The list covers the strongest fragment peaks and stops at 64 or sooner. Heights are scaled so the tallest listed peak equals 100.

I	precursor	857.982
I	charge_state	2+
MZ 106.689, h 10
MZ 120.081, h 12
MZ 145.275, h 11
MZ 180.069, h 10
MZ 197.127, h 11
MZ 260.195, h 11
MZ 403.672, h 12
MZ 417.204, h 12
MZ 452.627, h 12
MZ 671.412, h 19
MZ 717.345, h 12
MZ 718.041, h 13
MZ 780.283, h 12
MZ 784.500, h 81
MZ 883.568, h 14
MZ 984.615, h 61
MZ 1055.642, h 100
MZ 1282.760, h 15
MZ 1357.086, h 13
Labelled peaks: 1055.642 y10, 784.500 y7, 984.615 y9, 671.412 y6, 1282.760 y12, 883.568 y8
Ranking:
  MSVDNLATVIGVNLIR [90%]
Modifications: none
Elemental formula: C74H131N21O23S
Calculated mass: 1713.9447 Da
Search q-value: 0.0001
Protein match: Rho GTPase-activating protein 25 (ARHGAP25, P42331)
Organism: Homo sapiens
Order taken from the database: M1-D4, N5-L6, G11-R16

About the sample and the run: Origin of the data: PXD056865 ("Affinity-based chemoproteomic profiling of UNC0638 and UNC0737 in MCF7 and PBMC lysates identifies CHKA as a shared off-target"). Biological source: Homo sapiens. The sample: strain: peripheral blood mononuclear cells; material: whole cell lysate; extract: affinity pull-down on immobilised UNC0965 (biotinylated UNC0638). enzyme=trypsin. Note that the instrument was Q Exactive. The peak lists were processed by MaxQuant, which moves fragments of known charge to their 1+ m/z.